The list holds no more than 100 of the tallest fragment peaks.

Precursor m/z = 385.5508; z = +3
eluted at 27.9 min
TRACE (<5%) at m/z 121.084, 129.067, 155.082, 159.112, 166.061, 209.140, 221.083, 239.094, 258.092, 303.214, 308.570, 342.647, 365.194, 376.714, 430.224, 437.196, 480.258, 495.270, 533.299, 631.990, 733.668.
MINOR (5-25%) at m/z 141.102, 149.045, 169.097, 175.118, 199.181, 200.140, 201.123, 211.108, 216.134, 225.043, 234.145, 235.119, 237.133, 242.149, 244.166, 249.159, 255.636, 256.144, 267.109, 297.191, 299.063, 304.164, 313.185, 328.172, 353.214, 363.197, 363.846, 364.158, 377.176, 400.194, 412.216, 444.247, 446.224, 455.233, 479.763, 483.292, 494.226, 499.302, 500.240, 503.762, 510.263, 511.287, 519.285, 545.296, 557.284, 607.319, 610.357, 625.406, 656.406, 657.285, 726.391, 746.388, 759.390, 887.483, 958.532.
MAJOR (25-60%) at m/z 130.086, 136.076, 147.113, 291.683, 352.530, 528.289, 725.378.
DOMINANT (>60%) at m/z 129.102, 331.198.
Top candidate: VPAKDVVDPSK (confidence 99%)
Modified residues: none | Calculated mass: 1153.6343 Da | Error: -3.2 ppm | Bond coverage: 10 of 10 | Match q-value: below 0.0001 | Measured neutral mass: 1153.631 Da | Residues the ladder does not order: none
Assignments:
129.102 y1-H2O
130.086 y1-NH3
147.113 y1
216.134 y2-H2O
234.145 y2
256.144 b5++
297.191 internal PAK
313.185 y3-H2O
331.198 y3
352.530 y10+++
412.216 internal PAKD
444.247 y8++
446.224 y4
479.763 y9++
483.292 a5
511.287 b5
519.285 y10-H2O++
528.289 y10++
545.296 y5
610.357 b6
759.390 y7
887.483 y8

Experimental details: Sample from Cricetulus griseus. Recorded for this sample: strain: CHO-K1 (monoclonal antibody producing); material: cells; medium: SFM-II; treatment: 37 °C (no shift). Proteolysis was carried out with trypsin. Instrument: Orbitrap Eclipse, HCD.